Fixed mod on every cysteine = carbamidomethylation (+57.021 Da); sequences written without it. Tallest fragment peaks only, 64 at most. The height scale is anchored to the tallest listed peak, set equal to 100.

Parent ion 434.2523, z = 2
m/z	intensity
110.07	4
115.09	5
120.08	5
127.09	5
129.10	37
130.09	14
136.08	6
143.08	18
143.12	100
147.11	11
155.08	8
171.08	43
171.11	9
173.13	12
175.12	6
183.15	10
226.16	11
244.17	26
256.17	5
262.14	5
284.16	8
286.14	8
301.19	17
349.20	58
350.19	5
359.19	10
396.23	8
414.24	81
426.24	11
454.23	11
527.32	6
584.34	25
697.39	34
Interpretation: GIP[Oxidation]GLP[Oxidation]GPK [80%]; else GLP[Oxidation]GLP[Oxidation]GPK [5%]
Leucine and isoleucine cannot be told apart here.
Marked peaks (first sequence): {"147.11": "y(1)+", "244.17": "y(2)+", "301.19": "y(3)+", "414.24": "y(4)+", "527.32": "y(5)+", "584.34": "y(6)+", "697.39": "y(7)+", "349.20": "y(7)++", "171.11": "b(2)+", "284.16": "b(3)+", "129.10": "y(1)-H2O+", "130.09": "y(1)-NH3+", "226.16": "y(2)-H2O+", "396.23": "y(4)-H2O+", "143.12": "a(2)+", "256.17": "a(3)+", "127.09": "internal GP-CO", "143.08": "internal P[Oxidation]G-CO", "155.08": "internal GP", "171.08": "internal P[Oxidation]G", "454.23": "internal P[Oxidation]GLP[Oxidation]G"}

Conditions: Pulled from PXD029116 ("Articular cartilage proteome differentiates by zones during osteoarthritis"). Sample source (organism): Homo sapiens. Recorded for this sample: material: articular cartilage; extract: deep zone. The sample was digested using trypsin. Spectrometer: Q Exactive.